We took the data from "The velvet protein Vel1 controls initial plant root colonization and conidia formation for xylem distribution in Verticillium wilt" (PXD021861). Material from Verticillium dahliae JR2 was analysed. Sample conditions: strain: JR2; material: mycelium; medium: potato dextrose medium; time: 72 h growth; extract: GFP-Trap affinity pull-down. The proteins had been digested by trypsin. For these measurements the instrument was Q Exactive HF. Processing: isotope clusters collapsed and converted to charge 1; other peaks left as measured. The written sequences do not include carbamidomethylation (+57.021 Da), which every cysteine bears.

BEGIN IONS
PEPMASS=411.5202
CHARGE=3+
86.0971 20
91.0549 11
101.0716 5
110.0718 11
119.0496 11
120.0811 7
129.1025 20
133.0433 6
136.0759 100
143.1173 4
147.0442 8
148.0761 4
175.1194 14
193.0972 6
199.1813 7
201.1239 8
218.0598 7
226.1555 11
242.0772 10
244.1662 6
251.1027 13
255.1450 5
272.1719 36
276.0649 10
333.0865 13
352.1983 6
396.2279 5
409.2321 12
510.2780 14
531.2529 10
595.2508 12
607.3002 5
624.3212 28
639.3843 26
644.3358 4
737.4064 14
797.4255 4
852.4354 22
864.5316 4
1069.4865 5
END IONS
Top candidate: YGCDINTHPR 99%
Mods: only the fixed ones; Chemical formula: C51H77N17O17S; Explained intensity: 63%; Cleavages seen: 8 of 9; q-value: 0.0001; Source protein: Heat shock protein Hsp88 (BJF96_g2480, A0A2J8CB36); Position in protein: 251-260; Organism: Verticillium dahliae; Neutral mass: 1231.539 Da
Annotation: y1 at 175.1194 | y2 at 272.1719 | y3 at 409.2321 | y4 at 510.2780 | y5 at 624.3212 | y6 at 737.4064 | y7 at 852.4354 | y9 at 1069.4865 | y2-NH3 at 255.1450 | y5-NH3 at 607.3002 | a2 at 193.0972 | GC internal at 218.0598 | CD internal at 276.0649 | GCD internal at 333.0865 | imm L/I at 86.0971 | imm H at 110.0718 | imm C(cam) at 133.0433 | imm Y at 136.0759